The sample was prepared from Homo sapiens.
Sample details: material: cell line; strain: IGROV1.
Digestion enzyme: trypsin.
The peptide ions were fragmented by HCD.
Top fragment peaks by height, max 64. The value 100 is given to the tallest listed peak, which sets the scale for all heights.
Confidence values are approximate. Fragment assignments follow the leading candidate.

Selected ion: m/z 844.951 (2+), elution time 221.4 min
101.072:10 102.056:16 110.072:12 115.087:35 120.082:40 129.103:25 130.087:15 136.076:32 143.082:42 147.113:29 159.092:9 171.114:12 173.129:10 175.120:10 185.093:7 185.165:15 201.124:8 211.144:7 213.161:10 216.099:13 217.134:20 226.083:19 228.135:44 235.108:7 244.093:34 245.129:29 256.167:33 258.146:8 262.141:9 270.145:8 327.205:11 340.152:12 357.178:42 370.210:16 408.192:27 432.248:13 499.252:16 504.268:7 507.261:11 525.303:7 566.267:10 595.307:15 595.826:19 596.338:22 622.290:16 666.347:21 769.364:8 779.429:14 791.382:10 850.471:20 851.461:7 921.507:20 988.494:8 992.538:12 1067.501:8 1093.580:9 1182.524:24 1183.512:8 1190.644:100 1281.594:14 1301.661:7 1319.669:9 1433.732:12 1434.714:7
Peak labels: y1 +K at 147.113; y2 +D at 262.141; y4 +GL at 432.248; y5 +Y at 595.307; y6 +A at 666.347; y7 +L at 779.429; y8 +A at 850.471; y9 +A at 921.507; y10 +A at 992.538; y11 +T at 1093.580; y12 +P at 1190.644; y12(2+) at 595.826; y14 +NE at 1433.732; b1 +(+43.01)-V at 143.082; b2 +I at 256.167; b3 +N at 370.210; b4 +E at 499.252; y1-H2O at 129.103; y1-NH3 at 130.087; a1 at 115.087; internal-GL at 171.114; internal-NE-CO at 216.099; internal-NE-H2O at 226.083; internal-IN at 228.135; internal-AY at 235.108; internal-NE at 244.093; internal-PTA at 270.145; internal-AAAL at 327.205; internal-INE at 357.178; internal-PTAAAL at 525.303; imm E at 102.056; imm Y at 136.076
Peptide: (+43.01)-VINEPTAAALAYGLDK
Certainty: 99%
Molecular formula: C75H121N19O25 | Monoisotopic mass: 1687.8781 Da | Intensity explained: 63% | Cleavages seen: 14 of 15 | Protein match: Stress-70 protein, mitochondrial (HSPA9, P38646) | Precursor neutral mass: 1687.887 Da